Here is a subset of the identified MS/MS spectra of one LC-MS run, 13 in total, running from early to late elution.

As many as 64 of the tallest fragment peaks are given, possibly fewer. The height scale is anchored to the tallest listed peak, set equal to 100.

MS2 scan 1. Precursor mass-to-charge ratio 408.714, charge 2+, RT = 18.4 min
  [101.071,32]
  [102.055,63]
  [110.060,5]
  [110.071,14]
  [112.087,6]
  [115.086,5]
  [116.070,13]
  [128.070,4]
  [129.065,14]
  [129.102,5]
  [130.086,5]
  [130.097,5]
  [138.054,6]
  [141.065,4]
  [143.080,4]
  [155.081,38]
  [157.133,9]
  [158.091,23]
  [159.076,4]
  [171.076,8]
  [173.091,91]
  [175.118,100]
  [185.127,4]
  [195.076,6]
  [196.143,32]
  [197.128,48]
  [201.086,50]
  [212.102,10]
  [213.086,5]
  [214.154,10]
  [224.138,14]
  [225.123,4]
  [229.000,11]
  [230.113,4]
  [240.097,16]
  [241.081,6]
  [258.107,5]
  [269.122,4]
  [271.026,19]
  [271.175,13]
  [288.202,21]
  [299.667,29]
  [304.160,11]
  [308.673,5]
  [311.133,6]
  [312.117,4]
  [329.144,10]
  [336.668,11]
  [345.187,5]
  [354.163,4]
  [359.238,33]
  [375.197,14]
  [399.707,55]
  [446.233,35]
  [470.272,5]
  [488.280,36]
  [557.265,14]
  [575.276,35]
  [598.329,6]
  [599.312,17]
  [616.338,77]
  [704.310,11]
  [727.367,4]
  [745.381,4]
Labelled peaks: 175.118 = y1, 288.202 = y2, 359.238 = y3, 488.280 = y4, 616.338 = y5, 308.673 = y5²⁺, 745.381 = y6, 201.086 = b2, 329.144 = b3, 158.091 = y1-NH3, 271.175 = y2-NH3, 470.272 = y4-H2O, 598.329 = y5-H2O, 599.312 = y5-NH3, 299.667 = y5-H2O²⁺, 727.367 = y6-H2O, 311.133 = b3-H2O, 312.117 = b3-NH3, 173.091 = a2, 399.707 = p-H2O²⁺, 157.133 = internal-AL-CO, 185.127 = internal-AL, 230.113 = internal-EQ-CO, 240.097 = internal-EQ-H2O, 258.107 = internal-EQ, 101.071 = immonium Q, 102.055 = immonium E, 112.087 = immonium R-NH3
Leading candidate: AEQEALR
Chance of being right: 0.99
Modified residues: none | Theoretical neutral mass: 815.4137 Da | Cleavages seen: 6 of 6 | Source protein: Bm6544 (Bm6544, A0A0I9N4S2) | Protein positions: 224-230 | Protein's organism: Brugia malayi | Stretches of unproven order: none

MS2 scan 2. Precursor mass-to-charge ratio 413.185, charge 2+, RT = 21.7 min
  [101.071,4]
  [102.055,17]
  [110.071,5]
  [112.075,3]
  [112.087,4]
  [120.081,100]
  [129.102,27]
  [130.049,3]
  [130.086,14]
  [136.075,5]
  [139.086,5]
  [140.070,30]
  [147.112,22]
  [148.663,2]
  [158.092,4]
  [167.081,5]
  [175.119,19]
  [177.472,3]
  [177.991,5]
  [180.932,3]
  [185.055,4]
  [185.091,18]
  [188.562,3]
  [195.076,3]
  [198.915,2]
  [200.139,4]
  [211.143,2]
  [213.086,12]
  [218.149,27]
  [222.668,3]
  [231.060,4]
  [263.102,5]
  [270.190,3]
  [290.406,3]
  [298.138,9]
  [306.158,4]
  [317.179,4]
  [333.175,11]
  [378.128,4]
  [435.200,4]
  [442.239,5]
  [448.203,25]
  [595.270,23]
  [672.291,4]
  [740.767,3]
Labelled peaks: 147.112 = y1, 218.149 = y2, 333.175 = y3, 448.203 = y4, 595.270 = y5, 298.138 = y5²⁺, 129.102 = y1-H2O, 130.086 = y1-NH3, 200.139 = y2-H2O, 213.086 = b2-H2O, 102.055 = a1, 231.060 = internal-DD, 263.102 = internal-FD, 378.128 = internal-FDD, 120.081 = immonium F
Leading candidate: ETFDDAK
Chance of being right: 0.99
Modified residues: none | Theoretical neutral mass: 824.3552 Da | Cleavages seen: 5 of 6 | Source protein: Uncharacterized protein (Bm17550, A0A4E9FGQ4) | Protein positions: 54-60 | Protein's organism: Brugia malayi | Stretches of unproven order: E1-T2

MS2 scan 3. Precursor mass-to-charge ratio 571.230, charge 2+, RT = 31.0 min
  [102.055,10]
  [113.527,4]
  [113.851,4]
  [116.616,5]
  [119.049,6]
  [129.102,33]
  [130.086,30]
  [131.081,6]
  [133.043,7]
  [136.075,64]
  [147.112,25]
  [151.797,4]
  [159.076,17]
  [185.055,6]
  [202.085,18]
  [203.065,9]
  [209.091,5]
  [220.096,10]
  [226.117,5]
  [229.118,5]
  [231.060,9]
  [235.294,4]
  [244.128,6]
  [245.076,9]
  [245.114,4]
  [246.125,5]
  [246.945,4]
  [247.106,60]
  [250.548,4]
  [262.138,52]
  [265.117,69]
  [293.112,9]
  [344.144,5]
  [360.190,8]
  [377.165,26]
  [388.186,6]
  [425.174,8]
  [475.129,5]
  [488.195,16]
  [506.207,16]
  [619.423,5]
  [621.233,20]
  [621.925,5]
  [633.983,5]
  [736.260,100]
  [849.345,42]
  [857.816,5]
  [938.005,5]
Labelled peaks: 147.112 = y1, 262.138 = y2, 377.165 = y3, 506.207 = y4, 621.233 = y5, 736.260 = y6, 849.345 = y7, 425.174 = y7²⁺, 293.112 = b2, 129.102 = y1-H2O, 130.086 = y1-NH3, 244.128 = y2-H2O, 245.114 = y2-NH3, 488.195 = y4-H2O, 388.186 = b3-H2O, 102.055 = a1, 265.117 = a2, 203.065 = internal-DD-CO, 229.118 = internal-ID, 231.060 = internal-DD, 245.076 = internal-DE, 344.144 = internal-IDD, 475.129 = internal-DDED, 136.075 = immonium Y
Leading candidate: EYIDDEDDK
Chance of being right: 0.99
Modified residues: none | Theoretical neutral mass: 1140.4459 Da | Cleavages seen: 7 of 8 | Source protein: Calreticulin (bma-crt-1, A0A0J9XSV8) | Protein positions: 238-246 | Protein's organism: Brugia malayi | Stretches of unproven order: E1-Y2

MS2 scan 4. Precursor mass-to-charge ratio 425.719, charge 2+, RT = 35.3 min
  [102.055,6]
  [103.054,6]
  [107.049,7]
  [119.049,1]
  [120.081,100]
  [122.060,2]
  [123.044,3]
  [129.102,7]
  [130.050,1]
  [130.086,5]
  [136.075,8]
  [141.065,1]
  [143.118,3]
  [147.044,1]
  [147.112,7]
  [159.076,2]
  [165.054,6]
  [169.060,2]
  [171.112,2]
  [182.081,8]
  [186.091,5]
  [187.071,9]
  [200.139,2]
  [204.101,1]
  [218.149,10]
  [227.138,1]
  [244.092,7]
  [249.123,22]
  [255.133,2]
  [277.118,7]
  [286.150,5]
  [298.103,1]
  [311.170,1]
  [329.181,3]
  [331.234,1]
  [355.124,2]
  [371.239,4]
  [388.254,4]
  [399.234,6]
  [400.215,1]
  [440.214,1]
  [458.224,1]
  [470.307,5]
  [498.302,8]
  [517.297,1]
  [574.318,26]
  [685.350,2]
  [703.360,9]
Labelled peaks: 147.112 = y1, 218.149 = y2, 331.234 = y3, 388.254 = y4, 517.297 = y5, 574.318 = y6, 703.360 = y7, 277.118 = b2, 129.102 = y1-H2O, 130.086 = y1-NH3, 200.139 = y2-H2O, 685.350 = y7-H2O, 249.123 = a2, 143.118 = internal-GL-CO, 159.076 = internal-EG-CO, 169.060 = internal-EG-H2O, 171.112 = internal-GL, 187.071 = internal-EG, 244.092 = internal-GEG, 102.055 = immonium E, 120.081 = immonium F
Leading candidate: FEGEGLAK
Chance of being right: 0.99
Modified residues: none | Theoretical neutral mass: 849.4232 Da | Cleavages seen: 7 of 7 | Stretches of unproven order: none

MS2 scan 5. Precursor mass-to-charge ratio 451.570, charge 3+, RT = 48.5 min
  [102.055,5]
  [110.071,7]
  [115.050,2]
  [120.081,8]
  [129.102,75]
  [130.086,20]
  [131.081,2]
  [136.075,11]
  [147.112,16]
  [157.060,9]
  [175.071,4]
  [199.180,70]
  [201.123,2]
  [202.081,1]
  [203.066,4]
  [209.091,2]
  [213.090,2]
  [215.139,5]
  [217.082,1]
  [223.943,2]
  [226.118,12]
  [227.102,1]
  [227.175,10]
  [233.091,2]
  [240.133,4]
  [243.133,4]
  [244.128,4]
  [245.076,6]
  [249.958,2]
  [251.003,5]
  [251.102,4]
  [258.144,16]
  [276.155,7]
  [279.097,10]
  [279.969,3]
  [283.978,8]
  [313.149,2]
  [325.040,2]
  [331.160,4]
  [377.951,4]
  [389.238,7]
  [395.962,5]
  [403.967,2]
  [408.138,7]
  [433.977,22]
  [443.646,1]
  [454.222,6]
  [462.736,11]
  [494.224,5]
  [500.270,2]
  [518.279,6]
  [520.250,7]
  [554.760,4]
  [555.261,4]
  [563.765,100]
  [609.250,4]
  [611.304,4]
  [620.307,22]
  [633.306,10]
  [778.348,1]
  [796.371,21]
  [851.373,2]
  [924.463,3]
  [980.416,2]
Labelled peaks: 147.112 = y1, 276.155 = y2, 389.238 = y3, 518.279 = y4, 633.306 = y5, 796.371 = y6, 924.463 = y7, 462.736 = y7²⁺, 520.250 = y8²⁺, 563.765 = y9²⁺, 620.307 = y10²⁺, 227.175 = b2, 129.102 = y1-H2O, 130.086 = y1-NH3, 258.144 = y2-H2O, 500.270 = y4-H2O, 454.222 = y7-NH3²⁺, 554.760 = y9-H2O²⁺, 611.304 = y10-H2O²⁺, 199.180 = a2, 175.071 = internal-SD-CO, 201.123 = internal-IS, 203.066 = internal-SD, 215.139 = internal-EL-CO, 217.082 = internal-DE-CO, 243.133 = internal-EL, 244.128 = internal-DK, 245.076 = internal-DE, 251.102 = internal-YD-CO, 279.097 = internal-YD, 313.149 = internal-SDK-H2O, 331.160 = internal-SDK, 408.138 = internal-YDE, 494.224 = internal-SDKY, 102.055 = immonium E, 136.075 = immonium Y, 555.261 = y9-H2O²⁺ M+1
Leading candidate: LISDKYDELEK
Chance of being right: 0.99
Modified residues: none | Theoretical neutral mass: 1351.6871 Da | Cleavages seen: 10 of 10 | Stretches of unproven order: none

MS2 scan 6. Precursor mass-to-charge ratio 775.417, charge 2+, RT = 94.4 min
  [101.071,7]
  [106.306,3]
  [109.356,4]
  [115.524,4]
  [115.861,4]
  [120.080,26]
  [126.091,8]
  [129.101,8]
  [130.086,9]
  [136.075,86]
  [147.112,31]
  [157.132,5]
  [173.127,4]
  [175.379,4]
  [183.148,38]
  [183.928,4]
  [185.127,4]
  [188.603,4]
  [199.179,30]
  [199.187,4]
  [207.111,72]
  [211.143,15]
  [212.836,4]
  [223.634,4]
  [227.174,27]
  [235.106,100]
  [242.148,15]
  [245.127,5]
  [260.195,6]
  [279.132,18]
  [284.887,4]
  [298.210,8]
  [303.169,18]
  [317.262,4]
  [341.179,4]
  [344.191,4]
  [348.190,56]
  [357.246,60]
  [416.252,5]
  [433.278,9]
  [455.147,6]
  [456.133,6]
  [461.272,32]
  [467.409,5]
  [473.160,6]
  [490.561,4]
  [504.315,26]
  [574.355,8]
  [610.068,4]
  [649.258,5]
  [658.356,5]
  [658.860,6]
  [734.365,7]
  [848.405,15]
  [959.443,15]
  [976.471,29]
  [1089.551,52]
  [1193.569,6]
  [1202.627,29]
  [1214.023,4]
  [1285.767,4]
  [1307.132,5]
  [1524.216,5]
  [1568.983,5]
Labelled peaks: 147.112 = y1, 260.195 = y2, 357.246 = y3, 504.315 = y4, 734.365 = y6, 848.405 = y7, 976.471 = y8, 1089.551 = y9, 1202.627 = y10, 658.356 = y11²⁺, 235.106 = b2, 348.190 = b3, 461.272 = b4, 574.355 = b5, 1193.569 = b10, 129.101 = y1-H2O, 130.086 = y1-NH3, 959.443 = y8-NH3, 207.111 = a2, 433.278 = a4, 157.132 = internal-AI-CO, 183.148 = internal-PI-CO, 185.127 = internal-AI, 199.179 = internal-IL-CO, 211.143 = internal-PI, 227.174 = internal-IL, 242.148 = internal-LQ, 245.127 = internal-FP, 298.210 = internal-AIL, 473.160 = internal-QNDD, 101.071 = immonium Q, 120.080 = immonium F, 136.075 = immonium Y, 658.860 = y11²⁺ M+1
Leading candidate: YAILLQNDDFPIK
Chance of being right: 0.99
Modified residues: none | Theoretical neutral mass: 1548.8188 Da | Cleavages seen: 10 of 12 | Stretches of unproven order: Y1-A2

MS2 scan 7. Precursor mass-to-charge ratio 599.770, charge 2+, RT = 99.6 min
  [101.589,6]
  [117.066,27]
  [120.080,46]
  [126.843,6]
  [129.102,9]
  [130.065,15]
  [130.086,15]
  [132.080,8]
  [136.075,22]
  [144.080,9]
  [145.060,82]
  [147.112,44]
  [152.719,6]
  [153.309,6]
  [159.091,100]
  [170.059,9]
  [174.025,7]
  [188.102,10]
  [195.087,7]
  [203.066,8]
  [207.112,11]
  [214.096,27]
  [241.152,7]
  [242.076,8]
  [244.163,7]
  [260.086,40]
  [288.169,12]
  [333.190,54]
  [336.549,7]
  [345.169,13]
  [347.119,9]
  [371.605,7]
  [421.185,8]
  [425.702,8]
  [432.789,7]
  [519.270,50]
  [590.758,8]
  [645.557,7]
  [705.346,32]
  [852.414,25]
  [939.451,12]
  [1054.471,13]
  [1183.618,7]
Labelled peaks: 147.112 = y1, 333.190 = y2, 519.270 = y3, 705.346 = y4, 852.414 = y5, 939.451 = y6, 1054.471 = y7, 145.060 = b2, 260.086 = b3, 347.119 = b4, 129.102 = y1-H2O, 130.086 = y1-NH3, 242.076 = b3-H2O, 117.066 = a2, 590.758 = p-H2O²⁺, 203.066 = internal-DS, 421.185 = internal-SFW, 120.080 = immonium F, 159.091 = immonium W
Leading candidate: SGDSFWWWK
Chance of being right: 0.99
Modified residues: none | Theoretical neutral mass: 1197.5243 Da | Cleavages seen: 7 of 8 | Source protein: Transporter, putative (Bm5143, A0A4E9FE89) | Protein positions: 487-495 | Protein's organism: Brugia malayi | Stretches of unproven order: S1-G2

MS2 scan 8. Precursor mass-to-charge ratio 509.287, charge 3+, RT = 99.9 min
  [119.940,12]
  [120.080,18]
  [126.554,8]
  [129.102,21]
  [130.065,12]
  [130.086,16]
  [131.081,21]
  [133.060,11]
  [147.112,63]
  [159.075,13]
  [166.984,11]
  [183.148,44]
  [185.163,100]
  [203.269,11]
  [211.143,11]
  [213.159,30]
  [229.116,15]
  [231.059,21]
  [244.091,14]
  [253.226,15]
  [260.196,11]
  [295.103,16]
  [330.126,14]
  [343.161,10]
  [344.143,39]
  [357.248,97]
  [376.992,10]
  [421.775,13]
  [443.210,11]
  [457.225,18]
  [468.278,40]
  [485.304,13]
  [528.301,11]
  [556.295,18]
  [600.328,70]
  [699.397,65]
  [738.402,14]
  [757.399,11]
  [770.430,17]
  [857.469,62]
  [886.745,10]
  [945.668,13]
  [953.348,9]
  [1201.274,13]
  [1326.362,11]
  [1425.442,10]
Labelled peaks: 147.112 = y1, 260.196 = y2, 357.248 = y3, 485.304 = y4, 600.328 = y5, 699.397 = y6, 770.430 = y7, 857.469 = y8, 213.159 = b2, 443.210 = b4, 556.295 = b5, 129.102 = y1-H2O, 130.086 = y1-NH3, 468.278 = y4-NH3, 738.402 = b7-H2O, 185.163 = a2, 528.301 = a5, 131.081 = internal-SA-CO, 159.075 = internal-SA, 183.148 = internal-PL-CO, 211.143 = internal-PL, 229.116 = internal-DL, 231.059 = internal-DD, 244.091 = internal-DQ, 330.126 = internal-VDD, 343.161 = internal-VDQ, 344.143 = internal-DDL, 457.225 = internal-DDLL
Leading candidate: LVDDLLSAVDQPLK
Chance of being right: 0.99
Modified residues: none | Theoretical neutral mass: 1524.8399 Da | Cleavages seen: 11 of 13 | Source protein: F-actin-capping protein subunit beta (bma-cap-2, A0A0H5S6L4) | Protein positions: 35-48 | Protein's organism: Brugia malayi | Stretches of unproven order: L1-V2

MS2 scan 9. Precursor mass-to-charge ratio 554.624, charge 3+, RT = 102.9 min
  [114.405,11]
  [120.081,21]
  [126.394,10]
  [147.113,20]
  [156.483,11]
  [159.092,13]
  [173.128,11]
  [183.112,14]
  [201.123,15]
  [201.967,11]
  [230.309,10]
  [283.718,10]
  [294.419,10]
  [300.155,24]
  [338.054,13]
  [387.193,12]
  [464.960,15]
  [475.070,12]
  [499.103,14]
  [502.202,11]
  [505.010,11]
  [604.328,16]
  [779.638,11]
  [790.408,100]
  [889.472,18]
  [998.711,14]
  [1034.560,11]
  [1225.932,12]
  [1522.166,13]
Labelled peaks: 147.113 = y1, 604.328 = y5, 790.408 = y6, 889.472 = y7, 300.155 = b3, 387.193 = y6-NH3²⁺, 173.128 = internal-LS-CO, 183.112 = internal-LS-H2O, 201.123 = internal-LS, 159.092 = immonium W
Leading candidate: LADLSC[Carbamidomethyl]LVWENTLK
Chance of being right: 0.90
Modified residues: carbamidomethylation on C6 | Theoretical neutral mass: 1660.8494 Da | Cleavages seen: 5 of 13 | Source protein: Enhancer of rudimentary homolog (Bm5886, A0A1P6C610) | Protein positions: 65-78 | Protein's organism: Brugia malayi | Stretches of unproven order: L1-D3, L4-L7, E10-L13

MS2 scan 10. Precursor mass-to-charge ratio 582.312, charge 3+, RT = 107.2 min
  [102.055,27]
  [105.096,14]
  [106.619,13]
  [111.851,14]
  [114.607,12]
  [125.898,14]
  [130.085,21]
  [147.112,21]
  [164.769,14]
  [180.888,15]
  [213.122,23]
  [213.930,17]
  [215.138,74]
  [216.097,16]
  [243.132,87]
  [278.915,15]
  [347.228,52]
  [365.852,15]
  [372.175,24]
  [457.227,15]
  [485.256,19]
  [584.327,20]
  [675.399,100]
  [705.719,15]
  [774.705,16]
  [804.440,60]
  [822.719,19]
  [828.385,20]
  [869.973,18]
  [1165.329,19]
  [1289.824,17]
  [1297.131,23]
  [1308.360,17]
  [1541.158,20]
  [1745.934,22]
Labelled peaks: 147.112 = y1, 347.228 = y3, 675.399 = y6, 804.440 = y7, 243.132 = b2, 372.175 = b3, 485.256 = b4, 584.327 = b5, 828.385 = b7, 130.085 = y1-NH3, 215.138 = a2, 216.097 = internal-SQ, 457.227 = internal-IVED, 102.055 = immonium E
Leading candidate: IEEIVEDLESQISLK
Chance of being right: 0.99
Modified residues: none | Theoretical neutral mass: 1743.9142 Da | Cleavages seen: 9 of 14 | Source protein: Bm2081 (bma-vgln-1, A0A0I9NA26) | Protein positions: 885-899 | Protein's organism: Brugia malayi | Stretches of unproven order: I1-E2, E6-D7, S10-I12, S13-L14

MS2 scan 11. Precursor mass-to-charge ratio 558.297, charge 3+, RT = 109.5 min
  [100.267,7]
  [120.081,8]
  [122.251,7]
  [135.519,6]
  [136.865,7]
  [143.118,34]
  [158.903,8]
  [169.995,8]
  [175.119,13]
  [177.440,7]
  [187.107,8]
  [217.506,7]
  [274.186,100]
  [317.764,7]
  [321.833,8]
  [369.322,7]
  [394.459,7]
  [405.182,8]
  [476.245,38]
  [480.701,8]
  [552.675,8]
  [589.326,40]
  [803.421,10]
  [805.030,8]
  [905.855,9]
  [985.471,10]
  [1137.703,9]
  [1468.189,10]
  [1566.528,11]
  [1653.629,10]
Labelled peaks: 175.119 = y1, 274.186 = y2, 476.245 = y4, 589.326 = y5, 803.421 = y7, 985.471 = b9, 143.118 = a2
Leading candidate: GIEQVTLEDVLSDVR
Chance of being right: 0.90
Modified residues: none | Theoretical neutral mass: 1671.8679 Da | Cleavages seen: 6 of 14 | Stretches of unproven order: G1-E8, S12-D13

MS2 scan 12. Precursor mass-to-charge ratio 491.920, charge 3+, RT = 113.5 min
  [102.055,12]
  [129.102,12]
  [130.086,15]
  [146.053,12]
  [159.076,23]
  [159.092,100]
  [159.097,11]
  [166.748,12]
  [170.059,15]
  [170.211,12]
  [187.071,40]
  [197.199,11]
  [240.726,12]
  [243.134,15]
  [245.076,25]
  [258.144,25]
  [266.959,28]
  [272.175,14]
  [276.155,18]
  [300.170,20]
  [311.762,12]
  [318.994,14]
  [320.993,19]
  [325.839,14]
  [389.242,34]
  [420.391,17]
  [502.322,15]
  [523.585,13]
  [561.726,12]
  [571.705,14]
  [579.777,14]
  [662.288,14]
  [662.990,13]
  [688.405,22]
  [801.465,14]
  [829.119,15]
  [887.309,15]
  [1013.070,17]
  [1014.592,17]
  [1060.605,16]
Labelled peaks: 276.155 = y2, 389.242 = y3, 502.322 = y4, 688.405 = y5, 187.071 = b2, 129.102 = y1-H2O, 130.086 = y1-NH3, 258.144 = y2-H2O, 159.076 = a2, 102.055 = immonium E, 159.092 = immonium W
Leading candidate: DADELEIWILEK
Chance of being right: 0.90
Modified residues: none | Theoretical neutral mass: 1472.7399 Da | Cleavages seen: 5 of 11 | Source protein: BMA-SPC-1 (Bma-spc-1, A0A0H5S2L4) | Protein positions: 69-80 | Protein's organism: Brugia malayi | Stretches of unproven order: D1-A2, D3-I7, E11-K12

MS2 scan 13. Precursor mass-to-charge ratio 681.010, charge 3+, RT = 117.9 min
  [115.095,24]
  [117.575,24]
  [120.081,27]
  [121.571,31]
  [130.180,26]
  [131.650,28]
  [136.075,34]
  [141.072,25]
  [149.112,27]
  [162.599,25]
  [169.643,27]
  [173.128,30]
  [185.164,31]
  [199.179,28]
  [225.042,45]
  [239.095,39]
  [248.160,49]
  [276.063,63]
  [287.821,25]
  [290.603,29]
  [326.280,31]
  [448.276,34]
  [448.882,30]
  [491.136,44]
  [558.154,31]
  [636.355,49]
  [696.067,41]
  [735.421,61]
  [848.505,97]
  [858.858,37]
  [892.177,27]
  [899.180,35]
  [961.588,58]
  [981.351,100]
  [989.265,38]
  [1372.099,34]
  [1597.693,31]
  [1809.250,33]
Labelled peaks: 248.160 = y2, 448.276 = y4, 636.355 = y6, 735.421 = y7, 848.505 = y8, 961.588 = y9, 981.351 = b8, 120.081 = immonium F
Leading candidate: EFC[Carbamidomethyl]DISNDVIIVTSSLTK
Chance of being right: 0.90
Modified residues: carbamidomethylation on C3 | Theoretical neutral mass: 2040.0085 Da | Cleavages seen: 7 of 17 | Stretches of unproven order: E1-D8, T13-S14, S15-L16, T17-K18

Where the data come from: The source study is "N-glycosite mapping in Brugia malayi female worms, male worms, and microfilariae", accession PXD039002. This one is from Brugia malayi. Conditions of this sample: material: whole worms; time: adult female; treatment: PNGase F deglycosylation in 18O water; extract: total tryptic peptides (no enrichment). Peptides were produced with trypsin as the protease. Instrument = Q Exactive; fragmentation = HCD.